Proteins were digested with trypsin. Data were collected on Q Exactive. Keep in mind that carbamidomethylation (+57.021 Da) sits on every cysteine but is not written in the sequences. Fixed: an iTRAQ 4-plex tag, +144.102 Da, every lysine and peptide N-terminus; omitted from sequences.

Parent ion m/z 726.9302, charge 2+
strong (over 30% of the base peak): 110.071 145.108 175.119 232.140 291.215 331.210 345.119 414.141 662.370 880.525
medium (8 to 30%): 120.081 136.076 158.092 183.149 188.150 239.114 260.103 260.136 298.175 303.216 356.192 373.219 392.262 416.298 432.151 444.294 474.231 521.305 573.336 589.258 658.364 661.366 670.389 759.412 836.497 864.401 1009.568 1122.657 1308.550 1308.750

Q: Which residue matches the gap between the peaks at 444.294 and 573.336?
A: Here the gap is 129.042, a match for glutamate (E) with its residue mass of 129.043.

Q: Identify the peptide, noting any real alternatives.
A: {"SVIEPLPVTPTR": 0.99}

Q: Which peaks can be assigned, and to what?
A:
880.525: b7
175.119: y1
331.210: b2
145.108: whole tag
232.140: b1
1009.568: y9
444.294: b3
670.389: b5
573.336: b4
1122.657: y10
356.192: y3-17
303.216: a2
158.092: y1-17
298.175: internal PVT
373.219: y3
416.298: a3

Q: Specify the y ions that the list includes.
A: y1, y3, y9 and y10.

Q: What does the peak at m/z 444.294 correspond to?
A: m/z 444.294, ion b3, the first 3 residues (SVI), charge 1+.

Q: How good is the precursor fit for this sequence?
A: The deviation from the calculated m/z of 726.9308 is -0.8 ppm.